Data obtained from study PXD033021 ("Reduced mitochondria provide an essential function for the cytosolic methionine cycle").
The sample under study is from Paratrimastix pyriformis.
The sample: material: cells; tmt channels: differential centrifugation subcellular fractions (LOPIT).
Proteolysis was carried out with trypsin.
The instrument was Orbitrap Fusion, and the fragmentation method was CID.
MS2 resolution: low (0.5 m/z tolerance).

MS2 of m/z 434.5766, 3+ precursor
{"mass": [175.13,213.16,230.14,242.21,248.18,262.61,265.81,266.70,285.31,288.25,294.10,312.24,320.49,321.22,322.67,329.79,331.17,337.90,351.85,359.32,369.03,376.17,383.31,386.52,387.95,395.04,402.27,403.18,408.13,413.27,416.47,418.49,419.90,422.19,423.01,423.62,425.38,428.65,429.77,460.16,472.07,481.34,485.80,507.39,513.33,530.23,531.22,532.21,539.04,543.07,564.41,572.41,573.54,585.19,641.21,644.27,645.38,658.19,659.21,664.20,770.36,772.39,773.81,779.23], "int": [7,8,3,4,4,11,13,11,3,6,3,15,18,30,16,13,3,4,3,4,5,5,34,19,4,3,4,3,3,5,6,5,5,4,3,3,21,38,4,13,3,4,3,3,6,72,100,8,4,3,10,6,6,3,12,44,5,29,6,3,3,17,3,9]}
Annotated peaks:
- y1 +R, 175.13
- y2 +H, 312.24
- y3 +A, 383.31
- y4 +F, 530.23
- y4 2+, 265.81
- y5 +Q, 658.19
- y5 2+, 329.79
- b3 +[+229.1629]-ETA, 531.22
- b4 +I, 644.27
- b4 2+, 322.67
- b5 +Q, 772.39
- b8 2+ +FAH, 564.41
- y5-NH3, 641.21
- a1, 331.17
- y6 2+ or b5 2+, 386.52
- b2 or b6 2+, 460.16
- p-H2O 3+, 428.65
- b3 iso1, 532.21
- b4 iso1, 645.38
- y5 iso1, 659.21
Best match: [+229.1629]-ETAIQFAHR (0.99)
Elemental formula: C55[13C]4H93N16[15N]O16
Calculated mass: 1300.7091 Da
Precursor mass error: -0.8 ppm
Intensity explained: 65%
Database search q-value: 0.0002
From protein: GTP-eEF1A C-terminal domain-containing protein (PAPYR_13541, A0ABQ8UFR9)
Protein positions: 262-270
Precursor neutral mass: 1300.708 Da